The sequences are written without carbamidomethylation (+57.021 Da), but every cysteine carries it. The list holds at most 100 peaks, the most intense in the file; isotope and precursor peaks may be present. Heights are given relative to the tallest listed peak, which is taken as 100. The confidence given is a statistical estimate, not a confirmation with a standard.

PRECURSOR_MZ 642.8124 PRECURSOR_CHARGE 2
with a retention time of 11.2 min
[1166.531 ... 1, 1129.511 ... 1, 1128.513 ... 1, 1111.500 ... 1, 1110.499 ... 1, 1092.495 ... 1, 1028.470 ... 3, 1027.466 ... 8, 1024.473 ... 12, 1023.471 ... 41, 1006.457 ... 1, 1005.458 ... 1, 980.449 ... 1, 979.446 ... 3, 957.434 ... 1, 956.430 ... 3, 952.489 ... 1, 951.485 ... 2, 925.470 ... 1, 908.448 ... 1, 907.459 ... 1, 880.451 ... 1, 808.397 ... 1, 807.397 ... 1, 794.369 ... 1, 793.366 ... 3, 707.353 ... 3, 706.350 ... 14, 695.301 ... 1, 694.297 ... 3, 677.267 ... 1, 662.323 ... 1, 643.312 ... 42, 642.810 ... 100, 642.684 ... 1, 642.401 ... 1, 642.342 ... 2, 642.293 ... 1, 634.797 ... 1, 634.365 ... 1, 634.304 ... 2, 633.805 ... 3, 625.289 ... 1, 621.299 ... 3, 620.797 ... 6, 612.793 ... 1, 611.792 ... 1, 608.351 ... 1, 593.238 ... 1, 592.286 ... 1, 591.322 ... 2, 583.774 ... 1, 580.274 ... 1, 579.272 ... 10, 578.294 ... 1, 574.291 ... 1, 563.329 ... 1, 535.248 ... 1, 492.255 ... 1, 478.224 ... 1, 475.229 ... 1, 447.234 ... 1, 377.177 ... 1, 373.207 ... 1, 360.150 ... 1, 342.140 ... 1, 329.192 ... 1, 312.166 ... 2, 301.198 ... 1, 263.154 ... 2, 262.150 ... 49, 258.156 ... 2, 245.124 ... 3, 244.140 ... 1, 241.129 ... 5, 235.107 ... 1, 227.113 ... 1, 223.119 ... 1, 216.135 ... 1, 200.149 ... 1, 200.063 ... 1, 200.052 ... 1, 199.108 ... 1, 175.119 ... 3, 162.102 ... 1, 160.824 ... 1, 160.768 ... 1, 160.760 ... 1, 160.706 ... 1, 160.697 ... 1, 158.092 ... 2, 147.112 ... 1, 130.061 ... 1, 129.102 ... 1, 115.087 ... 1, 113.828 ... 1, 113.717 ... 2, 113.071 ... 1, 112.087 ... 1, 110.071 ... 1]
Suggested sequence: TRAYVDTTDSR
ID confidence: 99%
PTMs: none
Calculated mass: 1283.6106 Da
Error: -0.3 ppm
Backbone bonds with an ion: 10 of 10
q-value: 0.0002
Protein match: Titin (TTN, Q8WZ42)
Protein's organism: Homo sapiens
Neutral mass: 1283.610 Da
Peak identities: 175.119 -> y1+; 262.150 -> y2+; 377.177 -> y3+; 478.224 -> y4+; 579.272 -> y5+; 694.297 -> y6+; 793.366 -> y7+; 956.430 -> y8+; 1027.466 -> y9+; 592.286 -> y10++; 258.156 -> b2+; 329.192 -> b3+; 492.255 -> b4+; 591.322 -> b5+; 706.350 -> b6+; 807.397 -> b7+; 908.448 -> b8+; 1023.471 -> b9+; 1110.499 -> b10+; 158.092 -> y1-NH3+; 244.140 -> y2-H2O+; 245.124 -> y2-NH3+; 360.150 -> y3-NH3+; 677.267 -> y6-NH3+; 1166.531 -> y10-NH3+; 583.774 -> y10-NH3++; 241.129 -> b2-NH3+; 312.166 -> b3-NH3+; 475.229 -> b4-NH3+; 574.291 -> b5-NH3+; 1005.458 -> b9-H2O+; 1092.495 -> b10-H2O+; 301.198 -> a3+; 563.329 -> a5+; 880.451 -> a8+; 633.805 -> precursor-H2O++; 642.810 -> precursor++; 235.107 -> int AY; 112.087 -> immonium R-NH3; 263.154 -> y2+ isotope; 580.274 -> y5+ isotope; 634.304 -> precursor-H2O++ isotope; 643.312 -> precursor++ isotope; 695.301 -> y6+ isotope; 707.353 -> b6+ isotope; 794.369 -> y7+ isotope; 808.397 -> b7+ isotope; 957.434 -> y8+ isotope; 1006.457 -> b9-H2O+ isotope; 1024.473 -> b9+ isotope; 1028.470 -> y9+ isotope; 1111.500 -> b10+ isotope

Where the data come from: Sample: Homo sapiens. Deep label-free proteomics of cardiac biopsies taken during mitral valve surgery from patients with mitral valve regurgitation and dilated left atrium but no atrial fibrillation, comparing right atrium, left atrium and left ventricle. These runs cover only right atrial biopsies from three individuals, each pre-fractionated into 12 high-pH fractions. Experimental condition: material: right atrium biopsy; clinical group: mitral valve regurgitation; fraction: 11. Protease: trypsin. Setup: Q Exactive, HCD.